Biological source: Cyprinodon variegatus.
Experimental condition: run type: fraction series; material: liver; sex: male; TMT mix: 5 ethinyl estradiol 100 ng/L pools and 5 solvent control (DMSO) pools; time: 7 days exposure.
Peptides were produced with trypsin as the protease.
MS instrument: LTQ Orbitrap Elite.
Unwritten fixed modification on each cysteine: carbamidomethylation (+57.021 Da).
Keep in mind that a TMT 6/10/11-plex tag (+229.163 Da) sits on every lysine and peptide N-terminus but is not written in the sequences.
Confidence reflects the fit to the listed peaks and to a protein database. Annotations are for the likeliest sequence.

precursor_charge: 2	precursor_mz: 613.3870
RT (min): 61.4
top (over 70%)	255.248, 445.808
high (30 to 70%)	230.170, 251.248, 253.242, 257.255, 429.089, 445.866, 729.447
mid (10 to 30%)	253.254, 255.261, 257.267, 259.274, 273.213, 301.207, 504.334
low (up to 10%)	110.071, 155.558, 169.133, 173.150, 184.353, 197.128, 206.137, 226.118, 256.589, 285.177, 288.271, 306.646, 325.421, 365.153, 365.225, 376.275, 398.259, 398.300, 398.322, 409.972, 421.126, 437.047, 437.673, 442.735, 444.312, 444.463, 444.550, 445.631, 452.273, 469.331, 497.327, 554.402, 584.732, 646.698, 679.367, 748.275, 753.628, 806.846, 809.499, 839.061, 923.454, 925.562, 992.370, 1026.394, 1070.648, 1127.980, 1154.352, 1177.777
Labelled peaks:
y1 +K	376.28
y2 +Q	504.33
y4 +PQ	729.45
y4 2+	365.23
y6 +PV	925.56
b1 +A	301.21
b2 +P	398.26
b3 +V	497.33
a1	273.21
a3	469.33
tag ion	230.17
Leading candidate: APVPQQK - probable, 95%
Mods: only the fixed ones
Elemental formula: C50[13C]8H98N12[15N]2O14
Precursor mass error: -0.1 ppm
Matched intensity: 24%
Cleavages seen: 5 of 6
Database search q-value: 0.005
Neutral mass: 1224.759 Da
Residues whose order the peaks leave open: P4-Q5